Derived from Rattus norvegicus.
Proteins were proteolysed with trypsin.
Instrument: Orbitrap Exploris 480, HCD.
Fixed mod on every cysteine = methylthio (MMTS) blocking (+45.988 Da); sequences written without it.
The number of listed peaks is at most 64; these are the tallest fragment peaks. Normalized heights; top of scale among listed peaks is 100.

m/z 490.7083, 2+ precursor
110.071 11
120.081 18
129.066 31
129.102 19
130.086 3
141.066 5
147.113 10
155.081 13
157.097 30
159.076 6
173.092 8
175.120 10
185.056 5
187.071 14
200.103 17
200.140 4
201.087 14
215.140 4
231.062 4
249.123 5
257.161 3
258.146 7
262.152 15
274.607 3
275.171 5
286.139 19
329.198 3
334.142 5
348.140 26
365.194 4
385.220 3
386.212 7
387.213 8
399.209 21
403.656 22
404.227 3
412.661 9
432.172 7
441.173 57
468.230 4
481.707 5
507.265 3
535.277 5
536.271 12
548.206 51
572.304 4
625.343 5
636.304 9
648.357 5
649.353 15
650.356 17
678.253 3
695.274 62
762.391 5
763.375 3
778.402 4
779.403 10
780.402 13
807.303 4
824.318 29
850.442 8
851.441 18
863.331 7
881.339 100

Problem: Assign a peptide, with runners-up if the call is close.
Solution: {"VGEFCHSR": 0.99}

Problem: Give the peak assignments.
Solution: 110.071 is immonium H, 120.081 is immonium F, 129.102 is a2, 157.097 is b2, 159.076 is internal-GE-CO, 175.120 is y1, 187.071 is internal-GE, 258.146 is a3, 262.152 is y2, 274.607 is y4++, 286.139 is b3, 334.142 is internal-GEF, 348.140 is y5++, 399.209 is y3, 403.656 is b7++, 412.661 is y6++, 432.172 is y7-H2O++, 441.173 is y7++, 481.707 is precursor-H2O++, 548.206 is y4, 678.253 is y5-NH3, 695.274 is y5, 824.318 is y6, 863.331 is y7-H2O, 881.339 is y7

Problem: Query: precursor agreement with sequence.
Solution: Compared with the calculated m/z (490.7075), the error amounts to +1.7 ppm.

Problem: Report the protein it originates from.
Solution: Ubiquitin-like modifier-activating enzyme 1 (Uba1, Q5U300), residues 175 to 182.

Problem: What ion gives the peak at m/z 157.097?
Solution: The peak at m/z 157.097 is assigned to b2, which represents the first 2 residues (VG), charge 1+.

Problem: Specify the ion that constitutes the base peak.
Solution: The peak at m/z 881.339 is assigned to y7, which represents the last 7 residues (GEFCHSR), charge 1+.